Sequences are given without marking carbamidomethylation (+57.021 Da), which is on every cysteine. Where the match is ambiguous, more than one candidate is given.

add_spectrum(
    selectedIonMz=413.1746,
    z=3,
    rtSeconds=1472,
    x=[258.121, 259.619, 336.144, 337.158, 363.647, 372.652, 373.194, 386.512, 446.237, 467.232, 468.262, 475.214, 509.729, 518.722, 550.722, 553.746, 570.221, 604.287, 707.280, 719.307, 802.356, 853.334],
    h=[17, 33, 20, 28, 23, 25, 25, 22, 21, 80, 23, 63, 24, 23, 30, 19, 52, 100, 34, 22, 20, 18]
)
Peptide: HSFM(+15.99)DHYER, probability 98%
Molecular formula: C53H72N16O17S; Monoisotopic mass: 1236.4982 Da; Error: +3.0 ppm; Intensity explained: 32%; Bond coverage: 4 of 8; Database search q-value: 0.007; Measured neutral mass: 1236.502 Da; Stretches of unproven order: S2-M4, Y7-R9
Peaks accounted for: 467.232 y3, 550.722 y8^2, 604.287 y4, 719.307 y5

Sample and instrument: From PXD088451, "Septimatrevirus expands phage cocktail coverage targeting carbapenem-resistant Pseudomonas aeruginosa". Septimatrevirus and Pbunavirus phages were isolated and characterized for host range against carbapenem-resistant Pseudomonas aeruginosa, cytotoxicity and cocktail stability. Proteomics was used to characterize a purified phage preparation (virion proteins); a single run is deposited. Proteins were proteolysed with trypsin. Source instrument: timsTOF HT.